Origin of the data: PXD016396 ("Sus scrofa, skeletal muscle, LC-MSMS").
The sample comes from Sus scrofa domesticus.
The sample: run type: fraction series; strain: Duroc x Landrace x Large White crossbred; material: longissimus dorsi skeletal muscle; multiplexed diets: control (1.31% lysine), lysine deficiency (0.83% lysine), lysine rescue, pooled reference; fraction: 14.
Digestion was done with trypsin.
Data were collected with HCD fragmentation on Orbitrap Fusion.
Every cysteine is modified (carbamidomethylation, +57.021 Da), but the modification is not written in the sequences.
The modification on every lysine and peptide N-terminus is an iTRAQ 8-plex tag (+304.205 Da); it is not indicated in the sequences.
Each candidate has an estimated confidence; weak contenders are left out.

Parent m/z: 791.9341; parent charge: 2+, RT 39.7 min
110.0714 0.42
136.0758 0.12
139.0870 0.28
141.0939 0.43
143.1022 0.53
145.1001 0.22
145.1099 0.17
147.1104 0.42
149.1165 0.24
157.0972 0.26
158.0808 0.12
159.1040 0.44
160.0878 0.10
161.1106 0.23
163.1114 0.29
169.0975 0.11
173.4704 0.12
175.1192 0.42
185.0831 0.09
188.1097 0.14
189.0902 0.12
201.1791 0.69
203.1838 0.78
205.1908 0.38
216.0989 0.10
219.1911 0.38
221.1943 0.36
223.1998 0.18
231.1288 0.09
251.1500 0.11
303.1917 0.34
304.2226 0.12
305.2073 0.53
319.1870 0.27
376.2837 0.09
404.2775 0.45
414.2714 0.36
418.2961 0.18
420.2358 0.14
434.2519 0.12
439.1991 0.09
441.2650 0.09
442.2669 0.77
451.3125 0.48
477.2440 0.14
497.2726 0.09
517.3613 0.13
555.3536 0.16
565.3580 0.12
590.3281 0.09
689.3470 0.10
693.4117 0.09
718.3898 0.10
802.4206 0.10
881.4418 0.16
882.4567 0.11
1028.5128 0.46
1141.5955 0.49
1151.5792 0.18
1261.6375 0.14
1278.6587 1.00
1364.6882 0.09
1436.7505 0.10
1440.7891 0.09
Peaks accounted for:
175.1192	y1+ +R
477.2440	y4+ +TSN
590.3281	y5+ +I
718.3898	y6+ +Q
881.4418	y7+ +Y
1028.5128	y8+ +F
1141.5955	y9+ +I
442.2669	b1+ +H
555.3536	b2+ +I
497.2726	b5++ +FYQ
414.2714	a1+
439.1991	FYQ internal
110.0714	immonium H
136.0758	immonium Y
Putative peptide: HIFYQITSNR
Posterior probability: 0.99
Other candidates: -
Modifications: only the fixed ones
Elemental formula: C65[13C]7H111N20[15N]O19
Calculated mass: 1581.8570 Da
Precursor error: -2.1 ppm
Matched intensity: 24%
Bonds covered: 7 of 9
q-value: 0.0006